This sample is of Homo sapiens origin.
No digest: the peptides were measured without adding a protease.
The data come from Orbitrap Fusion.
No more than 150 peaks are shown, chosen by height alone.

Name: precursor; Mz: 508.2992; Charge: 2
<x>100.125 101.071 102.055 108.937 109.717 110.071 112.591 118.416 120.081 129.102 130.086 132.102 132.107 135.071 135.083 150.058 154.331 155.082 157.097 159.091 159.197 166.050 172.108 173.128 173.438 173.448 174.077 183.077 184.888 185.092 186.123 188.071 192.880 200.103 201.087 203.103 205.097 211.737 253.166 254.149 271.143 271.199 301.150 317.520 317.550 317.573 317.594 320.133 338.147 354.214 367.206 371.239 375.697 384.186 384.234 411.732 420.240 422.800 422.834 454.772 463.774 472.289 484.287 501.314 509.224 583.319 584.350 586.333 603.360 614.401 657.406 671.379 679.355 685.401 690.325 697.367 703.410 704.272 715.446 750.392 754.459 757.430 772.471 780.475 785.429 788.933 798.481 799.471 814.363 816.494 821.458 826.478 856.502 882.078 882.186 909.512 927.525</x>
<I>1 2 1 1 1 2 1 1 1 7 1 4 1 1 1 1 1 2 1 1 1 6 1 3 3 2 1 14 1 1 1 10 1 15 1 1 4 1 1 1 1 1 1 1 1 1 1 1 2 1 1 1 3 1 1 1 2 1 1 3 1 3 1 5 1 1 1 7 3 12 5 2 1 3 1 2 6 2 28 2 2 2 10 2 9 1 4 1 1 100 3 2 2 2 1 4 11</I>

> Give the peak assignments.
101.071 = Q immonium, 132.102 = y1, 172.108 = a2, 183.077 = b2-NH3, 185.092 = int. TT-H2O, 200.103 = b2, 203.103 = int. TT, 301.150 = b3, 371.239 = int. TLR, 384.186 = b4-H2O, 384.234 = int. LRN, 463.774 = y8-H2O^2+, 472.289 = int. TTLR, 484.287 = y4-NH3, 501.314 = y4, 614.401 = y5, 671.379 = b6, 715.446 = y6, 757.430 = a7, 785.429 = b7, 798.481 = y7-H2O, 799.471 = y7-NH3, 816.494 = y7, 927.525 = y8-NH3

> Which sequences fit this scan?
{"AQTTLRNVL": "confident, 99%"}

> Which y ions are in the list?
y1, y4, y5, y6 and y7.